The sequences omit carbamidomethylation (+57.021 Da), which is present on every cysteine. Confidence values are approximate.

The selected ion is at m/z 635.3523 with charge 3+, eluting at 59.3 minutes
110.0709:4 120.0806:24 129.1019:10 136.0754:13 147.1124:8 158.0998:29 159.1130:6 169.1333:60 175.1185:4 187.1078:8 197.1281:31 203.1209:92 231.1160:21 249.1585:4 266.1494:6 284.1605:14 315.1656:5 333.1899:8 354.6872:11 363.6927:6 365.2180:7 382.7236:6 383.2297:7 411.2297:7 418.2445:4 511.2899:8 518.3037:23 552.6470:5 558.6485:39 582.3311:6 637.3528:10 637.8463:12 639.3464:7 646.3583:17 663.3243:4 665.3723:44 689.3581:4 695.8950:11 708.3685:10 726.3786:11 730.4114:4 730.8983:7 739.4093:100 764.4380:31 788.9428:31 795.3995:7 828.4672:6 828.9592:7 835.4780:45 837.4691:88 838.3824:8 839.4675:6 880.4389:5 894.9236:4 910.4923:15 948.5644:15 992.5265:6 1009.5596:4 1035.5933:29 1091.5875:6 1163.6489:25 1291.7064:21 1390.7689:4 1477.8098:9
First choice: MVPVSVQQSLAVFSQRK
Confidence in the match: high, 99%
PTMs: none
Formula: C84H142N24O24S
Calculated monoisotopic mass: 1903.0350 Da
Intensity explained: 83%
Backbone bonds with an ion: 13 of 16
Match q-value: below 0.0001
Protein match: Programmed cell death 6-interacting protein (Pdcd6ip, Q9WU78)
Protein positions: 358-374
Neutral mass: 1903.035 Da
Annotated peaks: Imm-F = 120.0806, y1-H2O = 129.1019, y1 = 147.1124, internal VS-CO = 159.1130, internal VP-CO = 169.1333, internal VS = 187.1078, internal VP = 197.1281, a2 = 203.1209, b2 = 231.1160, internal PVS-H2O = 266.1494, internal PVS = 284.1605, internal SVQ = 315.1656, y5^2 = 333.1899, y6^2 = 382.7236, internal VPVS = 383.2297, y7^2 = 418.2445, internal PVSVQ = 511.2899, y4 = 518.3037, y15^3 = 558.6485, y10^2 = 582.3311, y11-H2O^2 = 637.3528, y11-NH3^2 = 637.8463, internal PVSVQQ = 639.3464, y11^2 = 646.3583, y5 = 665.3723, y12^2 = 695.8950, y13-NH3^2 = 730.8983, y13^2 = 739.4093, y6 = 764.4380, y14^2 = 788.9428, y15-H2O^2 = 828.4672, y15-NH3^2 = 828.9592, y7 = 835.4780, y15^2 = 837.4691, y8 = 948.5644, y9 = 1035.5933, y10 = 1163.6489, y11 = 1291.7064, y12 = 1390.7689, y13 = 1477.8098

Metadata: Species in the dataset: Homo sapiens and Mus musculus. Experimental condition: strain: C57BL/6; material: cerebellum; genotype: wild type; extract: whole tissue lysate (8 M urea); method: Orbitrap Exploris 480. The digest was prepared with trypsin. The fragmentation method was HCD.